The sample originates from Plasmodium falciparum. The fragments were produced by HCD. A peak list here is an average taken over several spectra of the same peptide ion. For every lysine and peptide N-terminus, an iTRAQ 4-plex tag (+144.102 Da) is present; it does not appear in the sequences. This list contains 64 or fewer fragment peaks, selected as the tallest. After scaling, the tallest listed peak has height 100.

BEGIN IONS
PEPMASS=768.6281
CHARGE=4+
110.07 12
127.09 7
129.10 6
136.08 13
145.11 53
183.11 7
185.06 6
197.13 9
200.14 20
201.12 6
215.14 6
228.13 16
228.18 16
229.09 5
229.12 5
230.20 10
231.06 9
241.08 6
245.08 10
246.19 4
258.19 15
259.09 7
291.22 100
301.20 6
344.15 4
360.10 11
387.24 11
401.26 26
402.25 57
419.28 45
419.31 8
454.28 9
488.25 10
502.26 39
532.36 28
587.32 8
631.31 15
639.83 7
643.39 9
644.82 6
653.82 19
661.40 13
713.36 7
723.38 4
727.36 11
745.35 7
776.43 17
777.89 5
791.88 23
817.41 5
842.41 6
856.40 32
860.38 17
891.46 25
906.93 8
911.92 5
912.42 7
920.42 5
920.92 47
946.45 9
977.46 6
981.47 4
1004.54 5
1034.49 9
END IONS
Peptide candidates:
1. IEDENDSSKFEEEINIDDEIQK	near certain, 99%
PTMs: only the fixed ones
Chemical formula: C122[13C]9H207N30[15N]3O51
Calculated mass: 3070.4832 Da
Matched intensity: 80%
Backbone bonds with an ion: 19 of 21
Order not shown by the fragments: S7-K9
Assigned peaks:
291.22: y1
402.25: y2-NH3
145.11: tag ion
920.92: b13^2
419.28: y2
502.26: b3
856.40: b12^2
532.36: y3
401.26: y2-H2O
891.46: y6
791.88: b11^2
200.14: int. IN-CO
653.82: b9^2
860.38: b6
776.43: y5
228.13: int. IN
631.31: b4
258.19: b1
661.40: y4
727.36: b10^2
360.10: int. DDE
387.24: b2
230.20: a1
245.08: int. ED
231.06: int. DD
1034.49: b15^2
643.39: y4-H2O
745.35: b5
259.09: int. EE
912.42: b13-NH3^2
644.82: b9-H2O^2
241.08: int. EE-H2O
977.46: b14^2
201.12: int. ID-CO
911.92: b13-H2O^2
1004.54: y7
229.12: int. ID
344.15: int. IDD